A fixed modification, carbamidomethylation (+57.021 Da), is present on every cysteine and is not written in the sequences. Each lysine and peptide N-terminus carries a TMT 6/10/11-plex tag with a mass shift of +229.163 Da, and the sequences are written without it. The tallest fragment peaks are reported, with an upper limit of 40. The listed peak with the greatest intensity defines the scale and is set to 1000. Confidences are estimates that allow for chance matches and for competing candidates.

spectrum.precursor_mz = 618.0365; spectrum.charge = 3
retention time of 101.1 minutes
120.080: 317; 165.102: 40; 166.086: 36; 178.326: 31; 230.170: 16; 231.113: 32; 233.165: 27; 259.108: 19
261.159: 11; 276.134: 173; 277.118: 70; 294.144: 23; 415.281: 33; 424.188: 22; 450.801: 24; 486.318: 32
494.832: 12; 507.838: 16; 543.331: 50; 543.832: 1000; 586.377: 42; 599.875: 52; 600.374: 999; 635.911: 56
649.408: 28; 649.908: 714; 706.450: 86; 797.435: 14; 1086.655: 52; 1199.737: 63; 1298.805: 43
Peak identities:
166.09  y1+
294.14  y2+
415.28  b3++
450.80  b4++
486.32  b5++
1086.66  b6+
543.83  b6++
1199.74  b7+
600.37  b7++
1298.81  b8+
649.91  b8++
706.45  b9++
276.13  y2-H2O+
277.12  y2-NH3+
424.19  y3-NH3+
233.17  int. IF-CO
261.16  int. IF
120.08  Imm-F
230.17  intact tag
Best candidate: KLEAADLVIFQF
How sure: very high
PTMs: only the fixed ones | Formula: C83[13C]8H144N16[15N]2O22 | Precursor mass error: -1.9 ppm | Observed mass: 1851.088 Da | Termini: one end was not made by the enzyme | Order taken from the database: K1-E3

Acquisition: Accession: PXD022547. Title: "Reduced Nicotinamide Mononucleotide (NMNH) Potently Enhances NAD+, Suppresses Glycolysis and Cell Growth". Sample origin: Homo sapiens. Conditions of this sample: material: cultured cells. Protein cleavage by trypsin. Spectra were recorded on Orbitrap Fusion Lumos using HCD fragmentation.